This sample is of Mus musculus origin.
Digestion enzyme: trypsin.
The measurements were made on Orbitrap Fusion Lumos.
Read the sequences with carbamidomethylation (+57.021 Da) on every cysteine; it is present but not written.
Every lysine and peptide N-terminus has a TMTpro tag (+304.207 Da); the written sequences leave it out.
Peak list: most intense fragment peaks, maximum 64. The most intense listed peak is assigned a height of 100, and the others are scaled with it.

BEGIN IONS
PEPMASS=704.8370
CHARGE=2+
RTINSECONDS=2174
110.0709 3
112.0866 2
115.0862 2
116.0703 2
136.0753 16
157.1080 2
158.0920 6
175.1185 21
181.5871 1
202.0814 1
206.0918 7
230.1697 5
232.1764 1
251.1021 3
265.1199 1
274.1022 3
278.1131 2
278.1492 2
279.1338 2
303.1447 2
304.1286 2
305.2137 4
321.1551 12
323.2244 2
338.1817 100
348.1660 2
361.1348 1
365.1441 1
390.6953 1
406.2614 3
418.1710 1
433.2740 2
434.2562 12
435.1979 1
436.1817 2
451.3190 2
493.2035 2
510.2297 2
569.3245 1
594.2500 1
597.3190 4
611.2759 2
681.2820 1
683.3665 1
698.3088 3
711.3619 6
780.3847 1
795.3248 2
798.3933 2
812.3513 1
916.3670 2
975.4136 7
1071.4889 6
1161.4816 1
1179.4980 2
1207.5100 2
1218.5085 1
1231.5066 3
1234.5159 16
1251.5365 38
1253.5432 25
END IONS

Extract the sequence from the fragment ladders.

Since the precursor at m/z 704.8370 has charge 2+, its neutral mass is 1407.659 Da.

y series, reading in from the C-terminus, initial value water plus a proton (19.018):
y1 175.1185: +156.1007 = R
y2 338.1817: +163.0632 = Y
y4 510.2297: +172.0480 = a gap that could be D + G
y5 611.2759: +101.0462 = T
y6 698.3088: +87.0329 = S
y7 812.3513: +114.0425 = N
y8 975.4136: +163.0623 = Y
From the last y ion to the whole peptide (MH+): 433.25 = E with the terminal +304.21

b ions: N-terminus first, starting mass one proton (1.007):
b1 434.2562: +433.2489 = E with the terminal +304.21
b2 597.3190: +163.0628 = Y
b3 711.3619: +114.0429 = N
b4 798.3933: +87.0314 = S
b ion 1071.4889: +273.0956 = a gap that could be C(+57.02) + L/I, or S + W
Delta (MH+ - H2O - last b): 319.17 = a gap that could be R + Y

Together the steps give EYNST<172.0480>YR, with each open stretch written as its mass.

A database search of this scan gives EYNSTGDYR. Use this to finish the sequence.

- GD: calculated 172.048, observed 172.0480
Peptide mass: 1407.659 Da (calculated).

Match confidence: secure, 99%
Peak annotations:
y1 175.1185
y2 338.1817
y4 510.2297
y5 611.2759
y6 698.3088
y7 812.3513
y8 975.4136
b1 434.2562
b2 597.3190
b3 711.3619
b4 798.3933
b7 1071.4889
y1-H2O 157.1080
y1-NH3 158.0920
y2-NH3 321.1551
y3-H2O 435.1979
y3-NH3 436.1817
y4-NH3 493.2035
y5-NH3 594.2500
y6-NH3 681.2820
y7-NH3 795.3248
b4-H2O 780.3847
a1 406.2614
a2 569.3245
a3 683.3665
internal NS 202.0814
internal TGD 274.1022
internal YN 278.1131
internal STGD 361.1348
internal YNS 365.1441
imm. R-NH3 112.0866
imm. Y 136.0753
intact tag 305.2137